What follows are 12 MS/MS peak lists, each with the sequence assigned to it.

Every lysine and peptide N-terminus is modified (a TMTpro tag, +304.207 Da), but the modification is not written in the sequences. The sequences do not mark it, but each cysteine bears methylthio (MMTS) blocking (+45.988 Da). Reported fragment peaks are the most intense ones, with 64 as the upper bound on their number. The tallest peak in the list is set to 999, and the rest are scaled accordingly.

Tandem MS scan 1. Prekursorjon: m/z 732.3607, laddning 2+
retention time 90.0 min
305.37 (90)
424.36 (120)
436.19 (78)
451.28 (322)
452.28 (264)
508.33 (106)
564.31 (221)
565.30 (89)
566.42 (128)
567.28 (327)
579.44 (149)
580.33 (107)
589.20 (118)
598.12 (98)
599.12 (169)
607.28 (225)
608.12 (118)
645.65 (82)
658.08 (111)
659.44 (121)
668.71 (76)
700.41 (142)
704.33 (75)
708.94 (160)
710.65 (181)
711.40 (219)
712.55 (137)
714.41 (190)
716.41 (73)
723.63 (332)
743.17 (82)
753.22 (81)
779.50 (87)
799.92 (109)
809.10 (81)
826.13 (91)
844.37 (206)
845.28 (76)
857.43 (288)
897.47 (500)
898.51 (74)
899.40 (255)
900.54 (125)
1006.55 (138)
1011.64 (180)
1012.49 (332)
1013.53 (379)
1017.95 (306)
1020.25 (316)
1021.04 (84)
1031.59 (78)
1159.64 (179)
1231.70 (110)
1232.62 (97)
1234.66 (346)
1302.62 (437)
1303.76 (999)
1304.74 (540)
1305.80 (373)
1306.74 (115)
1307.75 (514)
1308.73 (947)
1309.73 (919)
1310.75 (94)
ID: FLYECPWR
Est. probability: 90%
Peak assignments:
mz,ion
424.36,a(1)+
452.28,b(1)+
607.28,y(4)+
608.12,y(4)+ M+1
700.41,a(3)+
723.63,precursor-H2O++
857.43,b(4)+
899.40,y(6)+
900.54,y(6)+ M+1
1006.55,b(5)+
1012.49,y(7)+

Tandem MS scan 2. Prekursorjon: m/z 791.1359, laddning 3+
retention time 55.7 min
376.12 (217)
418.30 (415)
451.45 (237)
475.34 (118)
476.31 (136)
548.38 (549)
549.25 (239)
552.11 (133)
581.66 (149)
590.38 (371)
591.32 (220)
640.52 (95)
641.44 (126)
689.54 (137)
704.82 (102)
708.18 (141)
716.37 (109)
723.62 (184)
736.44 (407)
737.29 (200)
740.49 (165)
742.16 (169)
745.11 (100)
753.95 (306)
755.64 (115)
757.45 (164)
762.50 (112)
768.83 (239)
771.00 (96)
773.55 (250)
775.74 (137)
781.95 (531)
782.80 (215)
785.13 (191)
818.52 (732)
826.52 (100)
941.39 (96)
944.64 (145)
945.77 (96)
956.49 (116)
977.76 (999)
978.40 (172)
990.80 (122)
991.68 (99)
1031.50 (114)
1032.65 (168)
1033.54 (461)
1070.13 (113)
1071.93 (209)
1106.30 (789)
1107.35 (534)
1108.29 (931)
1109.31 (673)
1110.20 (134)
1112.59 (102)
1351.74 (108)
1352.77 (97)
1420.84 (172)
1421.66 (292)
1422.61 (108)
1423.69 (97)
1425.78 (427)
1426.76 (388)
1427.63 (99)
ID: LPTELSKEEPSTK
Est. probability: 99%
Peak assignments:
mz,ion
418.30,b(1)+
451.45,y(1)+
689.54,b(7)++
736.44,y(4)+
737.29,y(4)+ M+1
753.95,b(8)++
757.45,y(8)++
818.52,b(9)++
977.76,y(12)++

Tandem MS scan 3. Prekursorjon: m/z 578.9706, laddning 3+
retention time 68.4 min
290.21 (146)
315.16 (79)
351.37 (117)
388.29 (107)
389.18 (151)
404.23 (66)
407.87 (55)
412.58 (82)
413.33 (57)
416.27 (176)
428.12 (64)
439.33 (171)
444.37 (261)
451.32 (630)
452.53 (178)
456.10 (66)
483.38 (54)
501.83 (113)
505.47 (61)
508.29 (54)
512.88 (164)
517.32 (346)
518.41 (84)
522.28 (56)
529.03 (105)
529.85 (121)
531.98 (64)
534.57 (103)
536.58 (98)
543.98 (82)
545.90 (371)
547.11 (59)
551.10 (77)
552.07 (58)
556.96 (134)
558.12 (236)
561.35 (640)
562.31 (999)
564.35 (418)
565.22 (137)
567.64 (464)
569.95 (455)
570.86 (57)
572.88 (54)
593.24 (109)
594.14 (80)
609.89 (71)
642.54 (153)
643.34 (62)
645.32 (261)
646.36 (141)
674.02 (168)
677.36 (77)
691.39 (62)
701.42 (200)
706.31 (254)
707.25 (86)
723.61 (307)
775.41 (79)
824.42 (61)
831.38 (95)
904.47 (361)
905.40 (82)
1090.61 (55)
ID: VIEEEWQQVDR
Est. probability: 90%
Peak assignments:
mz,ion
290.21,y(2)+
389.18,y(3)+
404.23,b(1)+
416.27,y(6)++
517.32,b(2)+ or y(4)+
545.90,b(6)++
645.32,y(5)+
674.02,b(8)++
723.61,b(9)++
775.41,b(4)+
831.38,y(6)+
904.47,b(5)+
905.40,b(5)+ M+1
1090.61,b(6)+

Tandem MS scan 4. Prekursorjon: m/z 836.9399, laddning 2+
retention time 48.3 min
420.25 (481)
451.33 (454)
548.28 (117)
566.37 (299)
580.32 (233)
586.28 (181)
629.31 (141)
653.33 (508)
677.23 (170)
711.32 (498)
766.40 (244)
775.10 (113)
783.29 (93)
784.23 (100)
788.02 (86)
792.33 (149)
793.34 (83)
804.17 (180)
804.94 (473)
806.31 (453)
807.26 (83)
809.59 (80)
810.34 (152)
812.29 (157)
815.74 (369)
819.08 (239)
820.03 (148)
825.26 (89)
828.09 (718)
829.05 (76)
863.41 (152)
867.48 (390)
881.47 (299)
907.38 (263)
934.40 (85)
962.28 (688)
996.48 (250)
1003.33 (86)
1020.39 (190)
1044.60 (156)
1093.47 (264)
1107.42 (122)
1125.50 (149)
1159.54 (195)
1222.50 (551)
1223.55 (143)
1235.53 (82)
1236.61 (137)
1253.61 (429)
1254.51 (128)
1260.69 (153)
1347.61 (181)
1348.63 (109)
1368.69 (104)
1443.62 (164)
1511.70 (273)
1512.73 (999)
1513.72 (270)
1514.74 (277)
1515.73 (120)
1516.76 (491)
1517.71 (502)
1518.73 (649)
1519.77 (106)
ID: DQEEGVMEK
Est. probability: 99%
Peak assignments:
mz,ion
420.25,b(1)+
451.33,y(1)+
548.28,b(2)+
580.32,y(2)+
677.23,b(3)+
711.32,y(3)+
806.31,b(4)+
807.26,b(4)+ M+1
810.34,y(4)+
828.09,precursor-H2O++
863.41,b(5)+
867.48,y(5)+
934.40,a(6)+
962.28,b(6)+
996.48,y(6)+
1093.47,b(7)+
1125.50,y(7)+
1222.50,b(8)+
1223.55,b(8)+ M+1
1253.61,y(8)+
1254.51,y(8)+ M+1

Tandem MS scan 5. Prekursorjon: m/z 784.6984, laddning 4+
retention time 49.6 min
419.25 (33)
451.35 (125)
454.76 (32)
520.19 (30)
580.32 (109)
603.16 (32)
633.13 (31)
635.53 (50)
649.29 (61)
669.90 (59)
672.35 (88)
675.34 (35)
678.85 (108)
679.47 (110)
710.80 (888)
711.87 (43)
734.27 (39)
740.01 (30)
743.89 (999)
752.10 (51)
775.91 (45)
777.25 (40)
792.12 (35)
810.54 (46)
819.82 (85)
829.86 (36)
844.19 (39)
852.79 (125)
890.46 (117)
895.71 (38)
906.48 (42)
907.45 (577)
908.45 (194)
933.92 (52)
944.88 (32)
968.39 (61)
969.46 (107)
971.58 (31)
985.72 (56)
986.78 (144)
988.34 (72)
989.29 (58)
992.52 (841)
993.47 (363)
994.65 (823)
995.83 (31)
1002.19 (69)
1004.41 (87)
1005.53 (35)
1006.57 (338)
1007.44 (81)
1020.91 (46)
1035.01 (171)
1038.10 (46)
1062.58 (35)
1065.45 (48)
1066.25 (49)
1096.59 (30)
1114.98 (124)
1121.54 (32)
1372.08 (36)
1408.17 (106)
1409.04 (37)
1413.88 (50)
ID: NTETSKSPEKDVPMVEK
Est. probability: 99%
Peak assignments:
mz,ion
419.25,b(1)+
451.35,y(1)+
520.19,b(2)+
580.32,y(2)+
635.53,b(6)++
649.29,b(3)+
672.35,b(10)+++
678.85,b(7)++
679.47,y(3)+
710.80,b(11)+++
743.89,b(12)+++
792.12,b(9)++
810.54,y(4)+
819.82,b(14)+++
852.79,b(15)+++
890.46,y(10)++ or y(5)-NH3+
907.45,y(5)+
908.45,y(5)+ M+1
933.92,y(11)++
1006.57,y(6)+
1007.44,y(6)+ M+1
1114.98,b(12)++
1121.54,y(7)+

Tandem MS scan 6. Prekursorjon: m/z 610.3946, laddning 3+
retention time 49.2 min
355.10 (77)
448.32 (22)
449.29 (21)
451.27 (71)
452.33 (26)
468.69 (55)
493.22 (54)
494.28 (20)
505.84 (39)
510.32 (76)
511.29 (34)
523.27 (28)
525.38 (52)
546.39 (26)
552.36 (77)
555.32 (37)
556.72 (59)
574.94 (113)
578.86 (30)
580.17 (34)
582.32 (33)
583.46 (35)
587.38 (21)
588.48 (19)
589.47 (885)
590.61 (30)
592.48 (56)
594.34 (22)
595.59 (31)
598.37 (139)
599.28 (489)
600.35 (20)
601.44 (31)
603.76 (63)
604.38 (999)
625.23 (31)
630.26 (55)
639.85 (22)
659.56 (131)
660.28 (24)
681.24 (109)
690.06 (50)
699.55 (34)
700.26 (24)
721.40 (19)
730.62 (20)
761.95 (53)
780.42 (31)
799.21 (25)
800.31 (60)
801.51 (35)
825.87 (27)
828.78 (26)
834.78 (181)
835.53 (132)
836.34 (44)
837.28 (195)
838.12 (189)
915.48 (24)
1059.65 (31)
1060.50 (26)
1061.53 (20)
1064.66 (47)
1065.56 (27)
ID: KAQIVTEK
Est. probability: 99%
Peak assignments:
mz,ion
451.27,y(1)+
452.33,y(1)+ M+1
574.94,b(5)++
604.38,precursor-H2O+++
681.24,y(3)+ or b(7)-H2O++

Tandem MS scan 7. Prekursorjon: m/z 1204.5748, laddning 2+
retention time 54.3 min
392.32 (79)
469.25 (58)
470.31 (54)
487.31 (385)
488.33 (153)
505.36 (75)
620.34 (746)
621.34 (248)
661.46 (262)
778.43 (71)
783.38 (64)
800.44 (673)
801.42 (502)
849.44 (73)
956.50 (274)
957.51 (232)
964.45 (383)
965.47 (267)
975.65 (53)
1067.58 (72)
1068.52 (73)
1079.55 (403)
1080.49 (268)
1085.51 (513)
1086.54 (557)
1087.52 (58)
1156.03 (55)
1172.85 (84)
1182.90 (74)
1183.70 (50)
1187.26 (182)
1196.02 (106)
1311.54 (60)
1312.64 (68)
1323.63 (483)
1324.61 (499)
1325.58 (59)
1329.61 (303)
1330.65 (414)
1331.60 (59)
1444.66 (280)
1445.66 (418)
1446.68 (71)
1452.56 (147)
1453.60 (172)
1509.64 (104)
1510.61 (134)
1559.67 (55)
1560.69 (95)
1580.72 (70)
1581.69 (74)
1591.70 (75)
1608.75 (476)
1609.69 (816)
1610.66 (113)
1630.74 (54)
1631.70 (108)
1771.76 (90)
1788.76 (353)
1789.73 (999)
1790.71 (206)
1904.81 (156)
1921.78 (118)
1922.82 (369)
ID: SIDGTADDEDEGVPTDQAIR
Est. probability: 99%
Peak assignments:
mz,ion
392.32,b(1)+
469.25,y(4)-H2O+
487.31,y(4)+
488.33,y(4)+ M+1
505.36,b(2)+
620.34,b(3)+
621.34,b(3)+ M+1
778.43,b(5)+
783.38,y(7)-NH3+
800.44,y(7)+
849.44,b(6)+
956.50,y(9)+
964.45,b(7)+
965.47,b(7)+ M+1
1067.58,y(10)-H2O+
1068.52,y(10)-NH3+
1079.55,b(8)+
1080.49,b(8)+ M+1
1085.51,y(10)+
1311.54,y(12)-H2O+
1312.64,y(12)-NH3+
1323.63,b(10)+
1324.61,b(10)+ M+1
1329.61,y(12)+
1444.66,y(13)+
1452.56,b(11)+
1509.64,b(12)+
1559.67,y(14)+
1580.72,a(13)+
1591.70,b(13)-NH3+
1608.75,b(13)+
1630.74,y(15)+
1771.76,y(17)-NH3+
1788.76,y(17)+
1904.81,b(16)-NH3+
1921.78,b(16)+

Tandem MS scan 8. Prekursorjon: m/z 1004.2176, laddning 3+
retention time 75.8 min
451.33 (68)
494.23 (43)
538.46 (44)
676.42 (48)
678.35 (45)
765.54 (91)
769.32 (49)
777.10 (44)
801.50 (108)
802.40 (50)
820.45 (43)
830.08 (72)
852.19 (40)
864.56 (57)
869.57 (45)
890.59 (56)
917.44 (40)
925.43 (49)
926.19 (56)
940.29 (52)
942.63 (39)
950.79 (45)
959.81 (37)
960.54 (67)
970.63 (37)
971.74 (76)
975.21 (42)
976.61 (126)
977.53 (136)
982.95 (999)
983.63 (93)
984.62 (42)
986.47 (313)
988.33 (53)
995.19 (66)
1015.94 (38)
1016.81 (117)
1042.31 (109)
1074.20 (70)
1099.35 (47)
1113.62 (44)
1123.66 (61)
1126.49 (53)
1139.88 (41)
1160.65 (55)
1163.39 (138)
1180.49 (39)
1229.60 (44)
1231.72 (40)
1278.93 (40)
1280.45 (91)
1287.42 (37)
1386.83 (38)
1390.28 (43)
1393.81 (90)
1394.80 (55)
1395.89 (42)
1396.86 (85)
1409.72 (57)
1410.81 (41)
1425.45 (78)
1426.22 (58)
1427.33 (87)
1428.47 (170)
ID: FSM[+15.9949]PSLKGEGPEFDVNLSK
Est. probability: 99%
Peak assignments:
mz,ion
451.33,y(1)+
538.46,y(2)+
765.54,y(4)+
801.50,b(9)++
830.08,b(10)++
864.56,y(5)+
983.63,b(6)+
984.62,b(6)+ M+1
1016.81,b(13)++
1074.20,b(14)++
1123.66,b(15)++
1163.39,y(16)++
1280.45,y(18)++
1409.72,y(10)+
1410.81,y(10)+ M+1

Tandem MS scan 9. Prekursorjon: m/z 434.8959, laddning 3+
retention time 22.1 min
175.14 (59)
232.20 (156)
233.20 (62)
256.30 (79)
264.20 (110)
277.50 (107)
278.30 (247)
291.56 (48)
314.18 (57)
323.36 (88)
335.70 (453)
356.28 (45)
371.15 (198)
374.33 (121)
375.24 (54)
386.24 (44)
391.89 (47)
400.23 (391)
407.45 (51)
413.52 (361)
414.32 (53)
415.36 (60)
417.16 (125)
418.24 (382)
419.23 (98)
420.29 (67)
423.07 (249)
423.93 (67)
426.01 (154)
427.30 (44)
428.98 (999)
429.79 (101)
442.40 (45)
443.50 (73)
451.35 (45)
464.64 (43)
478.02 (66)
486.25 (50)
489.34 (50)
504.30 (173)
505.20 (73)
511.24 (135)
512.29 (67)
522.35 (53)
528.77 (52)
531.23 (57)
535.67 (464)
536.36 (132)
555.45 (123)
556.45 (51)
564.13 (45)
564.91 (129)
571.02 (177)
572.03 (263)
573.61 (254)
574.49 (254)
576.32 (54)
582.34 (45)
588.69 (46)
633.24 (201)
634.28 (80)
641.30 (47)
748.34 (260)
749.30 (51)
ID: LHDESNQR
Est. probability: 98%
Peak assignments:
mz,ion
175.14,y(1)+
278.30,b(2)++
335.70,b(3)++
400.23,b(4)++
417.16,y(3)+
418.24,b(1)+
419.23,b(1)+ M+1
428.98,precursor-H2O+++
486.25,y(4)-H2O+
504.30,y(4)+
505.20,y(4)+ M+1
555.45,b(2)+
556.45,b(2)+ M+1
564.91,b(7)++
633.24,y(5)+
634.28,y(5)+ M+1
748.34,y(6)+
749.30,y(6)+ M+1

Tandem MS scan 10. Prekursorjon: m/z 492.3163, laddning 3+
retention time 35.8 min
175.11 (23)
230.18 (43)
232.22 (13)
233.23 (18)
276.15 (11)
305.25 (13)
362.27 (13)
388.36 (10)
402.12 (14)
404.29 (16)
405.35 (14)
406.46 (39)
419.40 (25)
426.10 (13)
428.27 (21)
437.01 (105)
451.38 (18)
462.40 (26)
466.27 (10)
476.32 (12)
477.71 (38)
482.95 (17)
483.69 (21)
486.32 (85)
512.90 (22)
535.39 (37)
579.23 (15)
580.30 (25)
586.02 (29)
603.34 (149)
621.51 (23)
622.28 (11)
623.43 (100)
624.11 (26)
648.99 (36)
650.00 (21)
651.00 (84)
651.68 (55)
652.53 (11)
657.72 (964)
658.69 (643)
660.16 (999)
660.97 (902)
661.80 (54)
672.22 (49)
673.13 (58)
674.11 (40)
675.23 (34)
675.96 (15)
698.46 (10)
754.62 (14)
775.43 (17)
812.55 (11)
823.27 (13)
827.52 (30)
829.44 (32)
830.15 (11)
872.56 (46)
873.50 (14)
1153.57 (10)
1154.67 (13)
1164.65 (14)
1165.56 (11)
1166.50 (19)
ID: GGALPPAKR
Est. probability: 90%
Peak assignments:
mz,ion
175.11,y(1)+
419.40,b(2)+
437.01,y(5)++
462.40,a(3)+
486.32,precursor-H2O+++
603.34,b(4)+
651.00,b(8)++
872.56,y(5)+
873.50,y(5)+ M+1

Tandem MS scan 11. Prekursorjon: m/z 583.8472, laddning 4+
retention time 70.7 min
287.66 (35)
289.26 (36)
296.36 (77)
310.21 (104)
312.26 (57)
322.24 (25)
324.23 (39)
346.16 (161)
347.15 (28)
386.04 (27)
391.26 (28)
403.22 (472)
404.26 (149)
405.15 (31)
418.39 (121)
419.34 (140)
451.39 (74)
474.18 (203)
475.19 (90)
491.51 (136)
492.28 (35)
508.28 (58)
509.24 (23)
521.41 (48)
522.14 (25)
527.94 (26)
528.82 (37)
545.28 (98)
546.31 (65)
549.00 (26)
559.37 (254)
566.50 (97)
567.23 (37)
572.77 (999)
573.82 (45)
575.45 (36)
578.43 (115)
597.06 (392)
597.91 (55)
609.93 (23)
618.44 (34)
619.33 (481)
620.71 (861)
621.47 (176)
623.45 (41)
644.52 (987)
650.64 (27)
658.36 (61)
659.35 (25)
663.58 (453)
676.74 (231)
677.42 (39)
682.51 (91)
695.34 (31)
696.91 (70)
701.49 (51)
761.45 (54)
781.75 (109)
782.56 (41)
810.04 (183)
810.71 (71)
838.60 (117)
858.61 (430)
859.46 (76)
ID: M[+15.9949]KDGVPVPLIIAAGGGGR
Est. probability: 90%
Peak assignments:
mz,ion
289.26,y(3)+
346.16,y(4)+
403.22,y(5)+
404.26,y(5)+ M+1
474.18,y(6)+
491.51,y(11)++
545.28,y(7)+
578.43,b(5)++
658.36,y(8)+
659.35,y(8)+ M+1
676.74,b(7)++
781.75,b(9)++

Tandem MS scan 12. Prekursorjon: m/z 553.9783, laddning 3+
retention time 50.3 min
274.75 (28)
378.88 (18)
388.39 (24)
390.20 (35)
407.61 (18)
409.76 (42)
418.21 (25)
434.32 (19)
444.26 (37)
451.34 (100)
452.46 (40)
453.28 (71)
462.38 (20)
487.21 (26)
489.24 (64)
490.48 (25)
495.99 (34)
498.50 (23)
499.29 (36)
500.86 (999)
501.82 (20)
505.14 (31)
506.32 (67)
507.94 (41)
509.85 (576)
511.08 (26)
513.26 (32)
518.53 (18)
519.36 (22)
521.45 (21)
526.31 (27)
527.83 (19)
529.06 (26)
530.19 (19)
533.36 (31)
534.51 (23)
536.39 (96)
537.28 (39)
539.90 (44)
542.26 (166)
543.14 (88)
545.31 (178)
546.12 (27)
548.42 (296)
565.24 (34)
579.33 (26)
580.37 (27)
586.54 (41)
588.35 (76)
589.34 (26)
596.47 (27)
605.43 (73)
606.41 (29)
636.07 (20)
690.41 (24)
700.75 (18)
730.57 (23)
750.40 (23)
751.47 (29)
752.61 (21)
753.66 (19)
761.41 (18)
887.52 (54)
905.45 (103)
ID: IAVYDDNNK
Est. probability: 98%
Peak assignments:
mz,ion
390.20,a(1)+
418.21,b(1)+
451.34,y(1)+
452.46,y(1)+ M+1
489.24,b(2)+
536.39,y(6)++
565.24,y(2)+
588.35,b(3)+
589.34,b(3)+ M+1
751.47,b(4)+

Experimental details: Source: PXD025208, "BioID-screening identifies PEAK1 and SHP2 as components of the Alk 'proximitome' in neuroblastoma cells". Taxonomy: Homo sapiens. The study used BioID proximity labelling to identify proteins near the receptor tyrosine kinase ALK in neuroblastoma cells. Cells expressing inducible ALK-BirA* fusions were stimulated with ALKAL ligands with or without the ALK inhibitor lorlatinib. Biotinylated proteins were pulled down and quantified by TMT multiplexing. Experimental condition: strain: neuroblastoma cell line expressing inducible ALK-BirA*; material: cells; extract: streptavidin pull-down of biotinylated proteins. The proteins underwent trypsin digestion. Acquisition: CID on Orbitrap Fusion Lumos. Fragment m/z values are accurate only to about 0.5.